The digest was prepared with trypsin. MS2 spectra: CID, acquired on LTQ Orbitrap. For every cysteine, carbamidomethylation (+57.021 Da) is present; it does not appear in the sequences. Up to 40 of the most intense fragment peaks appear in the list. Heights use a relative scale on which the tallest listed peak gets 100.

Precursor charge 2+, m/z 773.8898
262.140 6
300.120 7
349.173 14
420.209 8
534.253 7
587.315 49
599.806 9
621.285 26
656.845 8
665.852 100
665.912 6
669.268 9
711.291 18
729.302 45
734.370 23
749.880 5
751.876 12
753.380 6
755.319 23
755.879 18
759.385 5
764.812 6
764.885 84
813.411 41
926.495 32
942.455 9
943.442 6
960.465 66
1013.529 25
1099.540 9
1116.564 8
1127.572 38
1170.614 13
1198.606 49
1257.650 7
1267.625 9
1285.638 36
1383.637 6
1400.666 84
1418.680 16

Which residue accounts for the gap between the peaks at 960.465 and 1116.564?
The residue mass of arginine (R) is 156.101, which matches the gap of 156.099.

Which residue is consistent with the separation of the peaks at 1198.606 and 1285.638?
The gap amounts to 87.032; the matching residue is serine (S) at residue mass 87.032.

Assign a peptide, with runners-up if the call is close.
SETIRPELSNASDK (prob. 99%)

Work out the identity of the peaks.
262.140 y2 | 300.120 b3-H2O | 349.173 y3 | 420.209 y4 | 534.253 y5 | 587.315 b5 | 599.806 b11^2+ | 621.285 y6 | 656.845 y12-H2O^2+ | 665.852 y12^2+ | 734.370 y7 | 764.885 p-H2O^2+ | 813.411 b7 | 926.495 b8 | 942.455 y9-H2O | 943.442 y9-NH3 | 960.465 y9 | 1013.529 b9 | 1099.540 y10-NH3 | 1116.564 y10 | 1127.572 b10 | 1170.614 a11 | 1198.606 b11 | 1257.650 a12 | 1267.625 b12-H2O | 1285.638 b12 | 1383.637 b13-NH3 | 1400.666 b13

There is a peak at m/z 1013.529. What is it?
The ion at m/z 1013.529 is b9, corresponding to the first 9 residues (SETIRPELS), charge 1+.

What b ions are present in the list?
b5, b7, b8, b9, b10, b11, b12 and b13.